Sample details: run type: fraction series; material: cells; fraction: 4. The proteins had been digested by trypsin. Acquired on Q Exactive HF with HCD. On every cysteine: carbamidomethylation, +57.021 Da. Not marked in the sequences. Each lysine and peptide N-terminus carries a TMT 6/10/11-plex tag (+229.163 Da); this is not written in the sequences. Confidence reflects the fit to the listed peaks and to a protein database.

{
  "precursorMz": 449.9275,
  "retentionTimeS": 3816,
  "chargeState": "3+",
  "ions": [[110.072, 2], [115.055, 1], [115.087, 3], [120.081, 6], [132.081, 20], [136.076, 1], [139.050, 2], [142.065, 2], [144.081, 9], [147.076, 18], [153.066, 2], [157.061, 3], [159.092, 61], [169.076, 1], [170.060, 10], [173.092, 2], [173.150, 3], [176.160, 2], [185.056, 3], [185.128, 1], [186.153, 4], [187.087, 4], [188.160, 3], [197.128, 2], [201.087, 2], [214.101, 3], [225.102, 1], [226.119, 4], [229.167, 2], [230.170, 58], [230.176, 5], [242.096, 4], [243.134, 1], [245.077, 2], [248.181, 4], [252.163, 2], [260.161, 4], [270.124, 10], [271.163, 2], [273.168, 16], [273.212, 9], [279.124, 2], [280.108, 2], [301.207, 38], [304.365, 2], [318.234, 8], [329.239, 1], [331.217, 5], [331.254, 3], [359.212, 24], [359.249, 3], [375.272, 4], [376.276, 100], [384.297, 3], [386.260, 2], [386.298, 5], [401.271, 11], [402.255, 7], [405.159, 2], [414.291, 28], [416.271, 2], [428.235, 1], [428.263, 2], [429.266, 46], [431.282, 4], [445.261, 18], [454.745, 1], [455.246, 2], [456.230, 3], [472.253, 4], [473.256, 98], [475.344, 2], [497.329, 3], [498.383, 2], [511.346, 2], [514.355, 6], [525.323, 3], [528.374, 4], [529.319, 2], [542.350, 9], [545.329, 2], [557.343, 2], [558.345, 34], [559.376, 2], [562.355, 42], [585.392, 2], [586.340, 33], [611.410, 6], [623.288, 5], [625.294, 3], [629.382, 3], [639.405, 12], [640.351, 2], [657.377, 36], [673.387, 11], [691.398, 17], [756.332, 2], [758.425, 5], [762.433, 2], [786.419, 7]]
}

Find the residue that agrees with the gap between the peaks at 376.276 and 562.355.
For a gap of 186.079, the match is tryptophan (W), with residue mass 186.079.

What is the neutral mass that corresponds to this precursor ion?
1346.761 Da, calculated as (m/z − 1.00728) × 3.

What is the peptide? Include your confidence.
ENIAEWK, probability 98%

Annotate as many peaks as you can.
mz,ion
159.09,imm W
173.09,int. AE-28
185.13,int. IA
201.09,int. AE
230.17,intact tag
273.17,y2-17^2+
331.22,a1
359.21,b1
359.25,y1-17
376.28,y1
445.26,a2
455.25,b2-18
456.23,b2-17
473.26,b2
545.33,y2-17
558.35,a3
562.36,y2
586.34,b3
629.38,a4
640.35,b4-17
657.38,b4
673.39,y3-18
691.40,y3
758.43,a5
762.43,y4
786.42,b5

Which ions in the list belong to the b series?
b1, b2, b3, b4 and b5.

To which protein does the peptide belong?
Ribose-phosphate pyrophosphokinase 2 (PRPS2, P11908), residues 157 to 163.

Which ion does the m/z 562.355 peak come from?
Peak m/z 562.355 -> y2: the last 2 residues (WK), charge 1+.

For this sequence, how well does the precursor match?
Calculated m/z: 449.9273; error: +0.5 ppm.